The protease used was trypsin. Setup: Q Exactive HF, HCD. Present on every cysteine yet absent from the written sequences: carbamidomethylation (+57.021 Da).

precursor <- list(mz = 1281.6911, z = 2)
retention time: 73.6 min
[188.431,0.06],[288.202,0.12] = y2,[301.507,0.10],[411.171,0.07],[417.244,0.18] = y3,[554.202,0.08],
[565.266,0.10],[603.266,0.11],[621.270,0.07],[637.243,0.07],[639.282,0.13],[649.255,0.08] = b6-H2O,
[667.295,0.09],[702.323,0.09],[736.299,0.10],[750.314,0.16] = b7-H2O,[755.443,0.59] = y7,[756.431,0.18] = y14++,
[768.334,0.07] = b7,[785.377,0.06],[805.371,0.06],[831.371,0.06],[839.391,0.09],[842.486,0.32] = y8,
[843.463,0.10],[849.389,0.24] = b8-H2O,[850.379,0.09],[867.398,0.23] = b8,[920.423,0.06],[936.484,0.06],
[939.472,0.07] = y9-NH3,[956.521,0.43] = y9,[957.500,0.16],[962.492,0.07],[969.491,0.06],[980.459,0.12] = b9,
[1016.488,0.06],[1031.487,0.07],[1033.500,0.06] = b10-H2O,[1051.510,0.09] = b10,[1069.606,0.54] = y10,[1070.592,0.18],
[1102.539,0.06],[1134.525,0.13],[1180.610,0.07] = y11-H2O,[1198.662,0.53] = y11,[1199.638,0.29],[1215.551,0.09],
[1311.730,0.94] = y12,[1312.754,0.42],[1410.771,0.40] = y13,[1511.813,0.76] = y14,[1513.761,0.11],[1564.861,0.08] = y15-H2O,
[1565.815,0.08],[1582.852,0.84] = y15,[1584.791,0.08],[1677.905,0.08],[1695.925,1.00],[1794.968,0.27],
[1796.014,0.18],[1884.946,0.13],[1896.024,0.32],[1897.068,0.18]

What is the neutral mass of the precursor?
2561.368 Da [(m/z − 1.00728) × 2].

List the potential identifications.
LDSM[+15.9949]GFTVLATVLELNSPGAIELR
Assignment confidence: 99%

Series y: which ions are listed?
y2, y3, y7, y8, y9, y10, y11, y12, y13, y14 and y15.

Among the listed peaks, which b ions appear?
b7, b8, b9 and b10.

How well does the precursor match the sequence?
Theory gives m/z 1281.6778; the error is then +10.4 ppm.

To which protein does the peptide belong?
11-beta-hydroxysteroid dehydrogenase type 2 (HSD11B2, P80365), residues 102 to 125.